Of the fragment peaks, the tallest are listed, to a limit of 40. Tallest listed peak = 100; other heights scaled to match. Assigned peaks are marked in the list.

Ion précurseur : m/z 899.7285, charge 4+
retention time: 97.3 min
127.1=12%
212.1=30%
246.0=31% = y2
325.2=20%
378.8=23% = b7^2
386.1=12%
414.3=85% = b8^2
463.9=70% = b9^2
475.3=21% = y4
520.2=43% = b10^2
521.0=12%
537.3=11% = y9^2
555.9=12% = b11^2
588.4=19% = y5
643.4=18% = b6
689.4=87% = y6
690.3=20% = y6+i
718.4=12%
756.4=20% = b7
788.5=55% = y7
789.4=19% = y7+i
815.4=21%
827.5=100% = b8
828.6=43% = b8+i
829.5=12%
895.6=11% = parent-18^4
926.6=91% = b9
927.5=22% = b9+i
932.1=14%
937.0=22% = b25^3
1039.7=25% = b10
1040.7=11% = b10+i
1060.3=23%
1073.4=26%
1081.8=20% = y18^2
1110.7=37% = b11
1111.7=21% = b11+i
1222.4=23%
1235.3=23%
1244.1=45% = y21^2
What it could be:
- HGFTSLLAVIAPNLPC[Carbamidomethyl]KPNTLMFNK[Carbamyl]VTINDAR: 40%

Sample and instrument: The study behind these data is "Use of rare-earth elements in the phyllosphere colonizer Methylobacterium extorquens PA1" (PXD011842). This sample is of Methylorubrum extorquens PA1 origin. Recorded for this sample: strain: PA1; material: bacterial cells. The peptides result from digestion with trypsin. MS/MS on Orbitrap Fusion, fragmentation by HCD. The fragment scans are low resolution (about ±0.5 m/z).